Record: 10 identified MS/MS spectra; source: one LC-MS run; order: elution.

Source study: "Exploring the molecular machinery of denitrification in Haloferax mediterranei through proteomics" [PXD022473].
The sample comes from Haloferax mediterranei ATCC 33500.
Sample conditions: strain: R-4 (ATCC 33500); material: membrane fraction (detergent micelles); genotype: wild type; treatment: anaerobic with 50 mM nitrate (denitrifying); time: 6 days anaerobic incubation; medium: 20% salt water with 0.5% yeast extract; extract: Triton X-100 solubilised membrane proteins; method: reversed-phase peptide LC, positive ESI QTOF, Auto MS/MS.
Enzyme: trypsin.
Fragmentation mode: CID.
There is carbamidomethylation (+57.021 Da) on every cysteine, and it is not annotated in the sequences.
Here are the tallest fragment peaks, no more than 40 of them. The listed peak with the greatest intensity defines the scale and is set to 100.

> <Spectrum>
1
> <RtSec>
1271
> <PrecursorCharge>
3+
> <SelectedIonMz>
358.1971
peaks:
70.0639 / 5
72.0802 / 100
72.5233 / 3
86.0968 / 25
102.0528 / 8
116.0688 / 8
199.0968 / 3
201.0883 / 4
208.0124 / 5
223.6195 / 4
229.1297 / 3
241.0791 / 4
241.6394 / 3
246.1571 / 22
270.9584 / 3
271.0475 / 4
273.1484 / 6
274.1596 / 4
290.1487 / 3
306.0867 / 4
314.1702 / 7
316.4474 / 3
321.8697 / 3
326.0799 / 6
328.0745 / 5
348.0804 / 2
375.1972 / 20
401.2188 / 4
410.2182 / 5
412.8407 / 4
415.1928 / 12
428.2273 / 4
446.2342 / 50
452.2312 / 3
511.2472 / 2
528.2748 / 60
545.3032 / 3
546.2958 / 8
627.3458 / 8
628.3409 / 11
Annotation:
V immonium	72.0802
L/I immonium	86.0968
b3-H2O^2	199.0968
internal AE	201.0883
y4^2	223.6195
y2-NH3	229.1297
y2	246.1571
y3	375.1972
b3	415.1928
y4-H2O	428.2273
y4	446.2342
b4-NH3	511.2472
b4	528.2748
y5	545.3032
b5	627.3458
Match: REELVAEAR (confidence 99%)

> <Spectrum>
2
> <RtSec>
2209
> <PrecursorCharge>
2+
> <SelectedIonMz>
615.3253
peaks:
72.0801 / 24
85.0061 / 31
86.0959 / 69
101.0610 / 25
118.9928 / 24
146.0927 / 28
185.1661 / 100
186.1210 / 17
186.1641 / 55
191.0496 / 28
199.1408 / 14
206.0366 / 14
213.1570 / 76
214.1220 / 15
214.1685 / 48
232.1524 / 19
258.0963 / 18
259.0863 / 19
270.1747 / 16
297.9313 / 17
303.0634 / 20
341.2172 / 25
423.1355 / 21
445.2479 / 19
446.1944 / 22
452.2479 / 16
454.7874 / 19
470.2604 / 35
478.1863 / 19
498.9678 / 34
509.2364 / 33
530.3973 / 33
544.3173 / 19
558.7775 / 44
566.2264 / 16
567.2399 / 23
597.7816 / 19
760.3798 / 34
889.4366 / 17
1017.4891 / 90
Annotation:
V immonium	72.0801
L/I immonium	86.0959
a2	185.1661
b2	213.1570
b3	270.1747
b4	341.2172
y4	445.2479
b5-H2O	452.2479
b5	470.2604
y5	544.3173
y11^2	558.7775
y7	760.3798
y8	889.4366
y10	1017.4891
Match: LVGAEESVNVGR (confidence 99%)

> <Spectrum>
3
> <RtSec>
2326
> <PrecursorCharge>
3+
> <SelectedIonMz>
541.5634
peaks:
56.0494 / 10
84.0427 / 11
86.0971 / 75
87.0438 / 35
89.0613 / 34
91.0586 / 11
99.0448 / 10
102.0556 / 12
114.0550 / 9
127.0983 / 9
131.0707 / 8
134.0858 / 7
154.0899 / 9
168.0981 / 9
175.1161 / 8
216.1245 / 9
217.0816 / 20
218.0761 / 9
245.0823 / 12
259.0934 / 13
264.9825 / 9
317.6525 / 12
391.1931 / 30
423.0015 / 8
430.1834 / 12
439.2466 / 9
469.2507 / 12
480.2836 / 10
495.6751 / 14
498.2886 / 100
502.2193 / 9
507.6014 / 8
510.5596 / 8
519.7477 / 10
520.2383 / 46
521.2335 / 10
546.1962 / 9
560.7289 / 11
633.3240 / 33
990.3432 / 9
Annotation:
L/I immonium	86.0971
E immonium	102.0556
y1	175.1161
b2	217.0816
y3	391.1931
y4-H2O	502.2193
y4	520.2383
b5	546.1962
y5	633.3240
b9	990.3432
Match: SEAEEEADELESER (confidence 90%)

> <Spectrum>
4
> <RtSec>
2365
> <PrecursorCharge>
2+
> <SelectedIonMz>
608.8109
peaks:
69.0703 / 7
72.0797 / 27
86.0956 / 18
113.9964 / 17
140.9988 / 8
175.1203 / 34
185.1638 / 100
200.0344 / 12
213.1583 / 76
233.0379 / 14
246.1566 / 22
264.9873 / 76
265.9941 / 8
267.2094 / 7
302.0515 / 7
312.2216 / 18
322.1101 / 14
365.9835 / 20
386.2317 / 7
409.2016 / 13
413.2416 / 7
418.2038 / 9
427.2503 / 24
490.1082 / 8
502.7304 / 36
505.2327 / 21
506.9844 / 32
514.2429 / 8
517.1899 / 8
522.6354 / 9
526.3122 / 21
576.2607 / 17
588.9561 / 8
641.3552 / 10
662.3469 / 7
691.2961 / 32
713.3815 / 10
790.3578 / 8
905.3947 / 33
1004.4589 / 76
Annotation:
V immonium	72.0797
L/I immonium	86.0956
y1	175.1203
a2	185.1638
b2	213.1583
y2	246.1566
b3	312.2216
y4	418.2038
b4	427.2503
y10^2	502.7304
y5	505.2327
b5	526.3122
y6	576.2607
b6	641.3552
y7	691.2961
y8	790.3578
y9	905.3947
y10	1004.4589
Match: IVVDVDASGDAR (confidence 99%)

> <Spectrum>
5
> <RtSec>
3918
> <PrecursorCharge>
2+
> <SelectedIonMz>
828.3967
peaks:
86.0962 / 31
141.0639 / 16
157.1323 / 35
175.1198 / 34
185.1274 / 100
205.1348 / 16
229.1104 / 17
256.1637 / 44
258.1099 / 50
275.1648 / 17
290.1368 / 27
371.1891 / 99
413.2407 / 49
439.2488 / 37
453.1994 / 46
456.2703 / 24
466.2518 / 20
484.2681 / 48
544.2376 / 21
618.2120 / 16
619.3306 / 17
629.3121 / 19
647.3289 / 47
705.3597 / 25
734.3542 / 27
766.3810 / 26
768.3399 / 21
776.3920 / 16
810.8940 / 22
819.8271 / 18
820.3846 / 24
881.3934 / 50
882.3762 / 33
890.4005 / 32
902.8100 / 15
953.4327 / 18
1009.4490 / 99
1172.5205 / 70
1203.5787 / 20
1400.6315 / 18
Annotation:
L/I immonium	86.0962
a2	157.1323
y1	175.1198
b2	185.1274
b3	256.1637
b4	371.1891
y3	453.1994
b5	484.2681
b6	647.3289
y6	766.3810
y7	881.3934
y9	1009.4490
y10	1172.5205
b12	1203.5787
y12	1400.6315
Match: LAADLYGADAELYDR (confidence 99%)

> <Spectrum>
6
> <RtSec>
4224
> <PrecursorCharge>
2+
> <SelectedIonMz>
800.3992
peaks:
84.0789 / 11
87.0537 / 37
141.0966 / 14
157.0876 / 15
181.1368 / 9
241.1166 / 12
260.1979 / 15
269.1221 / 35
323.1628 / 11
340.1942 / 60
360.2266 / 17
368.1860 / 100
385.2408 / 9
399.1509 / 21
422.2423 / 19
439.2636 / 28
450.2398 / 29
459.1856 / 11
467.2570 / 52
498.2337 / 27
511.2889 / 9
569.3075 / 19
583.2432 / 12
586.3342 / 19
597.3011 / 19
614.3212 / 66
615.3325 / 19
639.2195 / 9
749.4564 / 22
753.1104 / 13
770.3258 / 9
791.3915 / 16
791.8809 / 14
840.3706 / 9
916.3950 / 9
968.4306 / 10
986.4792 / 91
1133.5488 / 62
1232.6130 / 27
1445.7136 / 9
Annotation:
K-NH3 immonium	84.0789
N immonium	87.0537
b3	269.1221
a4	340.1942
y4	360.2266
b4	368.1860
internal PDAD	399.1509
a5	439.2636
b5-NH3	450.2398
b5	467.2570
b6-NH3	597.3011
b6	614.3212
prec-H2O^2	791.3915
prec-NH3^2	791.8809
y10	986.4792
y11	1133.5488
y12	1232.6130
y14	1445.7136
Match: GPNVVFPDADLDAAAK (confidence 90%)

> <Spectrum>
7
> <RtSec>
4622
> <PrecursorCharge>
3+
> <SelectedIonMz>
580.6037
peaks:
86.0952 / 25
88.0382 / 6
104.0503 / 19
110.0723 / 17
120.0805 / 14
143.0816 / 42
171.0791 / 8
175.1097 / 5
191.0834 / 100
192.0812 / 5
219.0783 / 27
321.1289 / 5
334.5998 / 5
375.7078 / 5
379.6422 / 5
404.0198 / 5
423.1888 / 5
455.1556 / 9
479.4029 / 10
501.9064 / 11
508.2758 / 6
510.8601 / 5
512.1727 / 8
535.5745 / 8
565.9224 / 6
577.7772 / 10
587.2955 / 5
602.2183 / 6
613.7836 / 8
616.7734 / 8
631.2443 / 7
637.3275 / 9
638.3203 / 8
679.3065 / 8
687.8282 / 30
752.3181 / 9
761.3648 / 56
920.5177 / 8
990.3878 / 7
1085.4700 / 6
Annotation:
L/I immonium	86.0952
D immonium	88.0382
M immonium	104.0503
H immonium	110.0723
F immonium	120.0805
a2	191.0834
b2	219.0783
y6^2	375.7078
y4	508.2758
b11^2	616.7734
y5	637.3275
y12-NH3^2	679.3065
y12^2	687.8282
y13^2	761.3648
y8	920.5177
b9	990.3878
b10-H2O	1085.4700
Match: SMFSDDHGILEAYVR (confidence 90%)

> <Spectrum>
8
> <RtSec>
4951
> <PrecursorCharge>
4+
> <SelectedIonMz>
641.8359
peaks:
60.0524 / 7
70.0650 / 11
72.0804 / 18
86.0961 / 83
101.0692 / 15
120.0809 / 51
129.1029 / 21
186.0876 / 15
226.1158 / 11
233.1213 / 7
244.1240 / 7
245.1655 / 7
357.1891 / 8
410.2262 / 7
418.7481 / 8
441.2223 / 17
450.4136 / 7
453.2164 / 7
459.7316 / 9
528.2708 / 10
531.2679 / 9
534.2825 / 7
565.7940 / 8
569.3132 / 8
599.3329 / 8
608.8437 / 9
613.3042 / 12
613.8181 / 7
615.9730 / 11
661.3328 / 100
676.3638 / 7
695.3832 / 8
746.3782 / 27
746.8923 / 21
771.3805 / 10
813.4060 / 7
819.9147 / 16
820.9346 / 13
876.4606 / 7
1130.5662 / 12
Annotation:
P immonium	70.0650
V immonium	72.0804
L/I immonium	86.0961
Q immonium	101.0692
F immonium	120.0809
internal PQ	226.1158
y11^3	441.2223
b10-H2O^2	528.2708
y9^2	531.2679
b11^2	565.7940
b12-NH3^2	613.8181
y11^2	661.3328
y13^2	746.3782
b8	813.4060
y14^2	819.9147
y15^2	876.4606
b11	1130.5662
Match: VDKPQSGTLFGIPYNFERPSVGR (confidence 90%)

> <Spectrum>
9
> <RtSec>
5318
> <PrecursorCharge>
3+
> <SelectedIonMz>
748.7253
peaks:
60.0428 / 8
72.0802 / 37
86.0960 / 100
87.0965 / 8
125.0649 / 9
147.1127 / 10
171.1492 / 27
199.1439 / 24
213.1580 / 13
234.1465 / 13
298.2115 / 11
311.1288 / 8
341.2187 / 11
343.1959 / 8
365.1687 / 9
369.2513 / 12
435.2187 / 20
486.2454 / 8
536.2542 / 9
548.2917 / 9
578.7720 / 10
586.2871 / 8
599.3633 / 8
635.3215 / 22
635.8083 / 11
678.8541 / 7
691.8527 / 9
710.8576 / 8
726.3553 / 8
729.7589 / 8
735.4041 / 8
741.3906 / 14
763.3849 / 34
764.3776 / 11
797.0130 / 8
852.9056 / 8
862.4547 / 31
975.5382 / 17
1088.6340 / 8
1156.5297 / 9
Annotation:
V immonium	72.0802
L/I immonium	86.0960
y1	147.1127
a2	171.1492
b2	199.1439
internal LV	213.1580
y2	234.1465
b3	298.2115
internal NLL	341.2187
internal VAAT	343.1959
b4	369.2513
y4	435.2187
y7	763.3849
y8	862.4547
y9	975.5382
y10	1088.6340
b12	1156.5297
Match: VVVAATGDDDVNLLVSQLSNSK (confidence 90%)

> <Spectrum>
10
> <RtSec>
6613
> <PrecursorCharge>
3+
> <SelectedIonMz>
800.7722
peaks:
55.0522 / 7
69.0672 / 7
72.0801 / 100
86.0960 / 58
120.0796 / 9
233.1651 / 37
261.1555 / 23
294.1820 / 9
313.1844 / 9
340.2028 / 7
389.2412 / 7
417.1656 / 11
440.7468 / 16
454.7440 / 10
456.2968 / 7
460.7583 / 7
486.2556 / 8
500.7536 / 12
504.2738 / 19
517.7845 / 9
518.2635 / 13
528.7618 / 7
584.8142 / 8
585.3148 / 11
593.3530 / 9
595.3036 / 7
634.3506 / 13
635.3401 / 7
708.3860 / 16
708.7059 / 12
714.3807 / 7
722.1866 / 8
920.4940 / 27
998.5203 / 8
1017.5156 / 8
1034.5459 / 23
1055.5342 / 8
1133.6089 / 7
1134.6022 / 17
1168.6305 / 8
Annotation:
V immonium	72.0801
L/I immonium	86.0960
F immonium	120.0796
a2	233.1651
b2	261.1555
y2	294.1820
internal QLA	313.1844
b3-H2O	340.2028
y8^2	460.7583
y9^2	517.7845
y5	593.3530
y8	920.4940
b9	998.5203
y9-NH3	1017.5156
y9	1034.5459
b10	1055.5342
y10	1133.6089
b11	1168.6305
Match: LFPQLAEAQGIVVNPTEVSIFK (confidence 90%)